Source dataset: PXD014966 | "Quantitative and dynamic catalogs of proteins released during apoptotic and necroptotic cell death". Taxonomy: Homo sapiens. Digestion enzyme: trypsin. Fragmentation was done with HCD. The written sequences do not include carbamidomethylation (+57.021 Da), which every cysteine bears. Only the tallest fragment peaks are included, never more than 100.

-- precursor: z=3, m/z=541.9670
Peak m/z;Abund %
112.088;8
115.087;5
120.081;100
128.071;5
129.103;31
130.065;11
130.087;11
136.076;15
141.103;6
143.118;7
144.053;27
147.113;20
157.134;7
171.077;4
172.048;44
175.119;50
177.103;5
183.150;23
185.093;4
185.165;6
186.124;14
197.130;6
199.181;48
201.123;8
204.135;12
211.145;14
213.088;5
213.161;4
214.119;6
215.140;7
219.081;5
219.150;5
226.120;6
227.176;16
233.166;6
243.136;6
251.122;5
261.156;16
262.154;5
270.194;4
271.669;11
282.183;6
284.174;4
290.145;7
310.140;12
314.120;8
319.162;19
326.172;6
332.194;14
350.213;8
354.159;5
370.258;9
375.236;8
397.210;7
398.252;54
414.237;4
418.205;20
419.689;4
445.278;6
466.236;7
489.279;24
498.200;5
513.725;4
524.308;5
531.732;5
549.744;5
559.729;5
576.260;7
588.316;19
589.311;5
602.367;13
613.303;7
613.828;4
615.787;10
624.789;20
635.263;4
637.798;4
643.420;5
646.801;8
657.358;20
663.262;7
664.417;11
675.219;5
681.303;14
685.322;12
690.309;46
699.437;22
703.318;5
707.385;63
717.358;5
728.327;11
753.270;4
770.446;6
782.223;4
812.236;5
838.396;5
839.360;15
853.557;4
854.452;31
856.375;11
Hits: {"RLQPPDFIDPLANK": "99%"}
Modified residues: none | Formula: C74H118N20O21 | Calculated mass: 1622.8780 Da | Precursor mass error: +0.7 ppm | Intensity explained: 35% | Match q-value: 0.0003 | Protein match: RNA polymerase II elongation factor ELL (ELL, P55199) | Species: Homo sapiens
Peak labels:
| m/z | ion |
|---|---|
| 120.081 | immonium F |
| 707.385 | b6 |
| 398.252 | b3 |
| 854.452 | b7 |
| 129.103 | y1-H2O |
| 657.358 | y6 |
| 147.113 | y1 |
| 261.156 | y2 |
| 332.194 | y3 |
| 310.140 | PPD internal |
| 685.322 | PPDFID internal |
| 130.087 | y1-NH3 |
| 271.669 | y5++ |
| 370.258 | a3 |
| 112.088 | immonium R-NH3 |
| 397.210 | DPLA internal |
| 770.446 | y7 |
| 326.172 | IDP internal |
| 282.183 | PLA internal |
| 445.278 | y4 |
| 270.194 | b2 |
| 613.828 | y11++ |